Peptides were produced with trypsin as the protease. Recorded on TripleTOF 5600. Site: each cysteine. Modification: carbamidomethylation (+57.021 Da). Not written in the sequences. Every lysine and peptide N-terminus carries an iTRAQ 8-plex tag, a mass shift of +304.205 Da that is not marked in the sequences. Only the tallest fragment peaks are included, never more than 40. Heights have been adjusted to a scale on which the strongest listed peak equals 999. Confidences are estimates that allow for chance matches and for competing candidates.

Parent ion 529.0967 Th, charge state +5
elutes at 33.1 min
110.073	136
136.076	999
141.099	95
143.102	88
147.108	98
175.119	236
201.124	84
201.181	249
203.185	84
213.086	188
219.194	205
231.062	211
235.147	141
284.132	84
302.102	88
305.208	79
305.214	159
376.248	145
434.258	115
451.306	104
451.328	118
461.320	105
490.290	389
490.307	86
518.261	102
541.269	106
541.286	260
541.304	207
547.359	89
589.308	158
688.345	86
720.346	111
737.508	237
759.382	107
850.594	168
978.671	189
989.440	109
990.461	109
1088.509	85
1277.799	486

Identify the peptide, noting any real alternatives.
KLAGLADLYVN(+0.98)DAFGTAHR (0.95)

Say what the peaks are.
136.08	immonium Y
1277.80	b7+
541.29	y5+
737.51	b1+
175.12	y1+
231.06	int N(+0.98)D
978.67	b4+
850.59	b2+
305.21	cleaved tag
110.07	immonium H
989.44	y9+
759.38	y7+
461.32	b3++
688.35	y6+
1088.51	y10+

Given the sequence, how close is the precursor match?
The m/z should be 529.0970 in theory, so the error is -0.5 ppm.

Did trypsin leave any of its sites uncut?
The peptide has 1, after K1.